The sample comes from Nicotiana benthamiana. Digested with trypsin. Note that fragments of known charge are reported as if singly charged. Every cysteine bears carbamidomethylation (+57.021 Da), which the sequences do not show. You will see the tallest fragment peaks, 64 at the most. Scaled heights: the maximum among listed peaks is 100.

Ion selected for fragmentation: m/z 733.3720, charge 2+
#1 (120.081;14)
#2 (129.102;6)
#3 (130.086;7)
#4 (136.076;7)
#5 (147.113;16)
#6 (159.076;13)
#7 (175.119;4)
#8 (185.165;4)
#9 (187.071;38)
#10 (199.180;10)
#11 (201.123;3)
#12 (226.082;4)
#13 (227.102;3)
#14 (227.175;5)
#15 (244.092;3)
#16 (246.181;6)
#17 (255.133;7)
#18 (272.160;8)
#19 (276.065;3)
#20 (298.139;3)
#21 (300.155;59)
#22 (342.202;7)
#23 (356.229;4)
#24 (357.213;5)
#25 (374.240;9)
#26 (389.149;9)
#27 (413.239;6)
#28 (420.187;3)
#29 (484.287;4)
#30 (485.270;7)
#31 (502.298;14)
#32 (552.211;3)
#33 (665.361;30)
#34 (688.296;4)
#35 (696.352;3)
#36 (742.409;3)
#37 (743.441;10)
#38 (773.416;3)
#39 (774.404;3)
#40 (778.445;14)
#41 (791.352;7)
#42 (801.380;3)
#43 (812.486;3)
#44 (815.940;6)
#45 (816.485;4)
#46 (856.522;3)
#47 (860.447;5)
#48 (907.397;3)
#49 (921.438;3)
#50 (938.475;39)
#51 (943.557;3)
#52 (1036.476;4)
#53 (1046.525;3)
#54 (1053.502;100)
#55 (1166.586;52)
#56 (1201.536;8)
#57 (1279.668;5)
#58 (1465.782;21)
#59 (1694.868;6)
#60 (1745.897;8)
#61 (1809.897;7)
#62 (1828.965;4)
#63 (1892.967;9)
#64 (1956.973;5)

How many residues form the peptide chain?
It contains 12 residues.

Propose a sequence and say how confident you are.
DALLDCLYQQVK
Confidence in the match: 99%
Next best: nothing close

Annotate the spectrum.
y1-H2O	129.102
y1-NH3	130.086
immonium Y	136.076
y1	147.113
a2	159.076
b2	187.071
internal LL-CO	199.180
internal LL	227.175
y2	246.181
a3	272.160
internal DC	276.065
b3	300.155
internal LLD	342.202
y3-H2O	356.229
y3-NH3	357.213
y3	374.240
internal LDC	389.149
b4	413.239
internal YQQ	420.187
y4-H2O	484.287
y4-NH3	485.270
y4	502.298
internal DCLY	552.211
y5	665.361
b6	688.296
y6	778.445
b7	801.380
y7	938.475
y8-NH3	1036.476
y8	1053.502
y9	1166.586
y10	1279.668

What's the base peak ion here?
m/z 1053.502: y8, the last 8 residues (DCLYQQVK), charge 1+.

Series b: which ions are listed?
b2, b3, b4, b6 and b7.

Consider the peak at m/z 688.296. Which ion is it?
The annotation at m/z 688.296 is b6, which stands for the first 6 residues (DALLDC), charge 1+.